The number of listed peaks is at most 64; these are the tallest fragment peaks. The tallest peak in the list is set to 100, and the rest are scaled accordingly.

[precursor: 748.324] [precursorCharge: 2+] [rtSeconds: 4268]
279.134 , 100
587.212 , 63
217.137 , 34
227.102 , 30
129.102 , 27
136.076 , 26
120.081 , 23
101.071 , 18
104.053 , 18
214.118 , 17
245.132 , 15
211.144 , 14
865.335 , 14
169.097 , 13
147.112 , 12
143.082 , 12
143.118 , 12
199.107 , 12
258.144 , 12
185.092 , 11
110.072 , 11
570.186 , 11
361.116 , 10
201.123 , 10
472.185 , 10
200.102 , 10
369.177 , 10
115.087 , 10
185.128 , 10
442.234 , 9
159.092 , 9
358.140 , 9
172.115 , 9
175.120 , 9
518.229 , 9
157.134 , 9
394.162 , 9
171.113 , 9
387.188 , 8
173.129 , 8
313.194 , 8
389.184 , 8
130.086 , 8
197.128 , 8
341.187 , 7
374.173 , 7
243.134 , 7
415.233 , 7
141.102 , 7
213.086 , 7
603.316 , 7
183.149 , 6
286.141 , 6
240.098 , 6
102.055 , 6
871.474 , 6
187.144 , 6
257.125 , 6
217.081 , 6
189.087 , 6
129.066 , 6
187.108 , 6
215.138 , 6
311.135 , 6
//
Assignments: immonium E (102.055), immonium M (104.053), immonium Y (136.076), a(2) (217.137), b(2) (245.132), int SGL (258.144), y(2) (279.134), int PEM (358.140), int MND (361.116), b(3) (374.173), int LESG (387.188), y(3) (394.162), int PEMN (472.185), b(5) (518.229), int PEMND (587.212), y(7) (865.335)
Candidate: MLESGLPEMNDPY - almost certain, 99%
Modifications: none | Matched intensity: 42% | From protein: Zinc finger protein 384 (ZNF384, Q8TF68) | Protein positions: 199-211 | Neutral mass: 1494.633 Da | Specificity: one end was not made by the enzyme

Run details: The sample is from Homo sapiens. Recorded for this sample: extract: RIME chromatin immunoprecipitation. Peptides were produced with trypsin as the protease. The instrument in this experiment was Q Exactive; ions were fragmented by HCD.